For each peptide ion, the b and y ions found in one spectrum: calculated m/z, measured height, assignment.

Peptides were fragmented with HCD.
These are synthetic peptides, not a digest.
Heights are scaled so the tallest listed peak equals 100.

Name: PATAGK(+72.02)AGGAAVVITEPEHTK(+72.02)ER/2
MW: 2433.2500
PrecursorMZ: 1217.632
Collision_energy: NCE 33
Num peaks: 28
169.097 13 b2
175.119 35 y1
270.145 24 b3
341.182 13 b4
398.203 12 b5
504.278 9 y3
598.320 31 b6
605.325 16 y4
669.357 28 b7
742.384 30 y5
783.400 6 b9
826.436 9 y14^2+
854.437 18 b10
925.474 23 b11
968.480 100 y7
1024.542 21 b12
1097.522 20 y8
1123.611 13 b13
1198.570 62 y9
1236.695 8 b14
1311.654 61 y10
1410.722 59 y11
1509.791 27 y12
1580.828 36 y13
1651.865 13 y14
1708.886 8 y15
1765.908 49 y16
1836.945 29 y17

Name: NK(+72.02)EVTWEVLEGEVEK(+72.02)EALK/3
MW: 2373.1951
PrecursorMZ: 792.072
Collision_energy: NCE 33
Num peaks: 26
147.113 26 y1
260.197 13 y2
315.166 41 b2
331.234 21 y3
415.706 4 b6^2+
444.209 36 b3
444.755 3 y7^2+
460.277 24 y4
480.227 15 b7^2+
529.761 9 b8^2+
543.277 35 b4
586.303 3 b9^2+
644.325 23 b5
660.393 38 y5
789.435 57 y6
830.404 24 b6
888.504 42 y7
959.447 62 b7
1017.546 17 y8
1030.525 2 y17^2+
1058.515 28 b8
1074.568 100 y9
1171.599 6 b9
1203.610 54 y10
1316.694 20 y11
1415.763 5 y12

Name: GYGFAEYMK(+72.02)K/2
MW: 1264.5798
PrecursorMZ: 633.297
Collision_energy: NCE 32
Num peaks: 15
147.113 100 y1
221.092 85 b2
278.114 76 b3
347.229 63 y2
425.182 15 b4
478.269 41 y3
494.744 2 y7^2+
641.333 60 y4
770.375 44 y5
788.325 1 b7
841.412 81 y6
919.365 2 b8
988.481 14 y7
1045.502 50 y8
1119.482 1 b9

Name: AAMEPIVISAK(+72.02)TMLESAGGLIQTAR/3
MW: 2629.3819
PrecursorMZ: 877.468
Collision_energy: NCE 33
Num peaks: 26
143.081 3 b2
175.119 14 y1
246.156 5 y2
274.122 18 b3
347.204 12 y3
403.165 17 b4
475.262 20 y4
500.217 4 b5
588.346 28 y5
613.301 10 b6
701.430 8 y6
712.370 20 b7
758.452 31 y7
815.473 100 y8
824.440 9 y15^2+
825.454 19 b8
886.510 30 y9
912.486 3 b9
973.543 59 y10
983.523 4 b10
1102.585 41 y11
1215.669 22 y12
1284.687 4 b12
1346.710 9 y13
1447.757 11 y14
1805.943 2 y17

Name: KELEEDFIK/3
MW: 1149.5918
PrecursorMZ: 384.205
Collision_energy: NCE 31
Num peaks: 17
147.113 100 y1
204.136 9 y3^2+
258.145 33 b2
260.197 55 y2
261.650 5 y4^2+
326.171 3 y5^2+
371.229 68 b3
372.674 1 b6^2+
407.265 52 y3
447.234 3 y7^2+
500.271 48 b4
522.292 83 y4
629.314 13 b5
651.335 57 y5
744.341 35 b6
780.377 2 y6
891.409 8 b7

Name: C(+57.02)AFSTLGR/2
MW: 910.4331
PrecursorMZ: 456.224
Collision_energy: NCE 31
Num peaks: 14
175.119 100 y1
232.075 26 b2
232.140 8 y2
340.690 2 y6^2+
345.224 8 y3
376.208 1 y7^2+
379.143 8 b3
446.272 10 y4
466.175 1 b4
533.304 38 y5
567.223 1 b5
680.373 56 y6
737.329 1 b7
751.410 18 y7

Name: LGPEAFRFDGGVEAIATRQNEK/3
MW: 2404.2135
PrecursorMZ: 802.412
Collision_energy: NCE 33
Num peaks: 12
147.113 8 y1
171.113 42 b2
268.166 18 b3
386.211 3 b7^2+
397.208 7 b4
545.769 44 b10^2+
771.415 29 b7
817.910 4 y15^2+
918.483 64 b8
1005.014 28 y18^2+
1069.535 40 y19^2+
1118.061 100 y20^2+

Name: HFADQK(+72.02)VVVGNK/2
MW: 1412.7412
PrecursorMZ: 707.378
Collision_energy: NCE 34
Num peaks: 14
147.113 33 y1
261.156 11 y2
285.135 42 b2
318.177 100 y3
400.190 18 b6^2+
417.246 30 y4
471.199 10 b4
516.314 12 y5
599.257 9 b5
615.382 11 y6
799.373 24 b6
898.442 18 b7
997.510 18 b8
1129.621 28 y10

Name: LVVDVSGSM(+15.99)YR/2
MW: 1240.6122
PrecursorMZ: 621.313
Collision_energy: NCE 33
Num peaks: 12
175.119 25 y1
213.160 100 b2
312.228 7 b3
338.182 3 y2
427.255 26 b4
572.250 8 y4
629.271 32 y5
716.303 91 y6
815.372 46 y7
930.399 66 y8
1029.467 76 y9
1128.535 5 y10

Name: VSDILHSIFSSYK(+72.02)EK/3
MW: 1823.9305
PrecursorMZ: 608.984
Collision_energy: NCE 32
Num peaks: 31
147.113 26 y1
187.108 66 b2
238.639 2 y3^2+
276.155 23 y2
302.135 22 b3
320.171 10 y4^2+
333.184 5 b6^2+
376.701 10 b7^2+
407.203 4 y6^2+
415.219 2 b4
476.271 41 y3
528.303 3 b5
550.293 2 b10^2+
639.335 28 y4
649.325 59 y10^2+
665.362 7 b6
705.867 15 y11^2+
726.367 38 y5
752.394 9 b7
762.409 17 y12^2+
813.399 64 y6
819.922 41 y13^2+
863.438 100 y14^2+
865.478 13 b8
960.467 52 y7
1012.546 2 b9
1073.551 36 y8
1160.583 91 y9
1297.642 24 y10
1410.726 3 y11
1523.810 1 y12

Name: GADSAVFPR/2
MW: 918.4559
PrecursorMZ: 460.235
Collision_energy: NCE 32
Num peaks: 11
129.066 69 b2
175.119 55 y1
244.093 24 b3
272.172 24 y2
331.125 8 b4
402.162 10 b5
419.240 60 y3
518.309 100 y4
589.346 42 y5
676.378 54 y6
791.405 53 y7

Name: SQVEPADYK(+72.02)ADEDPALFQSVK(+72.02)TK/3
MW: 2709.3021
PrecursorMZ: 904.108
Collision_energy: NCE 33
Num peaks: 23
147.113 10 y1
216.098 100 b2
248.160 21 y2
315.166 49 b3
444.209 33 b4
448.277 55 y3
547.345 18 y4
595.843 27 y10^2+
634.377 50 y5
727.326 8 b7
762.436 49 y6
890.389 12 b8
909.504 97 y7
1022.588 37 y8
1090.505 13 b9
1093.625 19 y9
1161.542 6 b10
1190.678 80 y10
1305.705 18 y11
1405.612 5 b12
1520.639 12 b13
1549.774 9 y13
1620.812 14 y14

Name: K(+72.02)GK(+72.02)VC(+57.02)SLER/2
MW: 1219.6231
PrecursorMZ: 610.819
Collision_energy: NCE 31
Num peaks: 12
175.119 45 y1
258.145 14 b2
304.162 14 y2
417.246 6 y3
458.261 100 b3
504.278 22 y4
510.761 2 y8^2+
557.329 11 b4
717.360 15 b5
963.493 1 y7
1020.514 40 y8
1046.519 1 b8

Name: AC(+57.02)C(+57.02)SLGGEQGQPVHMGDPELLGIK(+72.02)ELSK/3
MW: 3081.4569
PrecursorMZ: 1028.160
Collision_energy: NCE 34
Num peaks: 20
147.113 15 y1
234.145 18 y2
347.229 36 y3
476.271 16 y4
676.388 47 y5
706.265 9 b7
846.493 59 y7
869.956 17 y15^2+
959.577 20 y8
968.016 33 y17^2+
1072.661 12 y9
1217.618 13 y22^2+
1246.129 39 y23^2+
1298.757 100 y11
1302.671 19 y24^2+
1346.187 9 y25^2+
1470.805 25 y13
1601.845 11 y14
1738.904 12 y15
1935.026 15 y17